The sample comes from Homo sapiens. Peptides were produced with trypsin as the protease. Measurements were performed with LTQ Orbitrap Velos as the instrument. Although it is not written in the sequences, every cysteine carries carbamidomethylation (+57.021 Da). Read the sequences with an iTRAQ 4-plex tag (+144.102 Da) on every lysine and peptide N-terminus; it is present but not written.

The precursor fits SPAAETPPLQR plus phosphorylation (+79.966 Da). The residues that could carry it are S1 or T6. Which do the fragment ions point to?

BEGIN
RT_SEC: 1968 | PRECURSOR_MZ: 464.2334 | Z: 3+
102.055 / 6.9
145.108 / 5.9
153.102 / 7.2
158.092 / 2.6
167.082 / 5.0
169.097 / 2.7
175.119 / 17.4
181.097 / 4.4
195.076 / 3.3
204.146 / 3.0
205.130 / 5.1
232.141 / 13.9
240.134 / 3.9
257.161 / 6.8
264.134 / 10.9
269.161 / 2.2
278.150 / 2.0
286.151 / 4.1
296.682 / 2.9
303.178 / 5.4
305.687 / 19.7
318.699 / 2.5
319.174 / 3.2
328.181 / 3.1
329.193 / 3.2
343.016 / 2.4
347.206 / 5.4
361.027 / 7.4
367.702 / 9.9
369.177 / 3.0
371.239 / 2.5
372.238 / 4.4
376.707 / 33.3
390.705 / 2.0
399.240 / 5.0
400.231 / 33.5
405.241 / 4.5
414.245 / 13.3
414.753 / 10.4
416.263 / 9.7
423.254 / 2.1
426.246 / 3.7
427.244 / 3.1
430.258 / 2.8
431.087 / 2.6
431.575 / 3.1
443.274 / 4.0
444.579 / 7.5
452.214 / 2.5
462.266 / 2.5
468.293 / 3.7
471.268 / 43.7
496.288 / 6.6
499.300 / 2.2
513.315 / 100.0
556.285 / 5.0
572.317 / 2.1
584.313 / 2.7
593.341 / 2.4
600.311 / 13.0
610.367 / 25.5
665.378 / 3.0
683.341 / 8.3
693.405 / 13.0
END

The modification must be on T6, not on S1, to fit b1 at 232.141, b3 at 400.231 and b4 at 471.268. T6 is the modified position, so the peptide reads SPAAET(ph)PPLQR.

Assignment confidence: firm
Peaks accounted for: 175.12 = y1 | 303.18 = y2 | 416.26 = y3 | 513.32 = y4 | 257.16 = y4++ | 610.37 = y5 | 305.69 = y5++ | 232.14 = b1 | 329.19 = b2 | 400.23 = b3 | 471.27 = b4 | 600.31 = b5 | 158.09 = y1-NH3 | 286.15 = y2-NH3 | 496.29 = y4-NH3 | 593.34 = y5-NH3 | 693.41 = y6-H3PO4 | 347.21 = y6-H3PO4++ | 204.15 = a1 | 372.24 = a3 | 443.27 = a4 | 572.32 = a5 | 431.58 = p-H3PO4+++ | 169.10 = int. PA | 240.13 = int. PAA | 369.18 = int. PAAE | 102.06 = Imm-E | 145.11 = cleaved tag